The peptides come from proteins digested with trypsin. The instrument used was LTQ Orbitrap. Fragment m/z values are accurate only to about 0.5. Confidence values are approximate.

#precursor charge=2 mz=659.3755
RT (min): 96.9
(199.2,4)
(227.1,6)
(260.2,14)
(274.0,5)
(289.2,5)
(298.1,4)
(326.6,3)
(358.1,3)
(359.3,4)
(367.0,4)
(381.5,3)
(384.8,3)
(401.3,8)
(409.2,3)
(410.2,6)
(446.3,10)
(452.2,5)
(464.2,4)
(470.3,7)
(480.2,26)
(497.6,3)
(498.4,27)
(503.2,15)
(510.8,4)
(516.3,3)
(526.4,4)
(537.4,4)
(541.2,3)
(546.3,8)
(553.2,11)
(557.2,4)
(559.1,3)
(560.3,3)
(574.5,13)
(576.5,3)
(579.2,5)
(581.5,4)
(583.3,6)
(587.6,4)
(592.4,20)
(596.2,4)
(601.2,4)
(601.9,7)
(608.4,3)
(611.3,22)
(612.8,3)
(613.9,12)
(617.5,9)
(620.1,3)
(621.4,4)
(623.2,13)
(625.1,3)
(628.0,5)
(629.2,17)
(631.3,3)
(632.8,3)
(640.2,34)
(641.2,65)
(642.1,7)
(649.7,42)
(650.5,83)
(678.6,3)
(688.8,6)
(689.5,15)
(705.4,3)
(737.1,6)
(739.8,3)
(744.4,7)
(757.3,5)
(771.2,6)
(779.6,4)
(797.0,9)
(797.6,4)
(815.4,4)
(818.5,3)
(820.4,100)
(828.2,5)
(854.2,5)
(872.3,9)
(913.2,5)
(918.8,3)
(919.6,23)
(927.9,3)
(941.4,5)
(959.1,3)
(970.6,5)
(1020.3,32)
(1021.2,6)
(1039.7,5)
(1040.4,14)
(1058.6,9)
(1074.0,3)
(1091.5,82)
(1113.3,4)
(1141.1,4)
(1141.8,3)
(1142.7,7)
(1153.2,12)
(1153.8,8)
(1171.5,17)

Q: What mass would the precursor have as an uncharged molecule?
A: First m/z − 1.00728, then × 2: 1316.736 Da.

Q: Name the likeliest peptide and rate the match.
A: LLATVMDAGSVLK
Match probability: 99%

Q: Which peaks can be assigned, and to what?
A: 820.4 y(8) | 650.5 parent-H2O(2+) | 1091.5 y(11) | 1020.3 y(10) | 498.4 b(5) | 480.2 b(5)-H2O | 919.6 y(9) | 611.3 b(6)-H2O | 629.2 b(6) | 1171.5 b(12) | 503.2 y(5) | 689.5 y(7) | 260.2 y(2) | 1040.4 b(11)-H2O | 574.5 y(6) | 446.3 y(4) | 872.3 b(9) | 1058.6 b(11) | 546.3 y(11)(2+) | 744.4 b(7) | 470.3 a(5) | 227.1 b(2) | 1021.2 y(10)+i | 941.4 b(10)-H2O | 815.4 b(8) | 199.2 a(2) | 298.1 b(3) | 359.3 y(3)

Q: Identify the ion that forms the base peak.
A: Ion: y(8). m/z: 820.4. Corresponds to the last 8 residues (MDAGSVLK), charge 1+.

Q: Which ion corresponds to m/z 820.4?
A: What appears at m/z 820.4 is y(8), namely the last 8 residues (MDAGSVLK), charge 1+.

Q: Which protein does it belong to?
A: Spider silk-constituting element SpiCE-NMa1 (SpiCE-NMa1, A0A8X6WFD3), residues 52 to 64.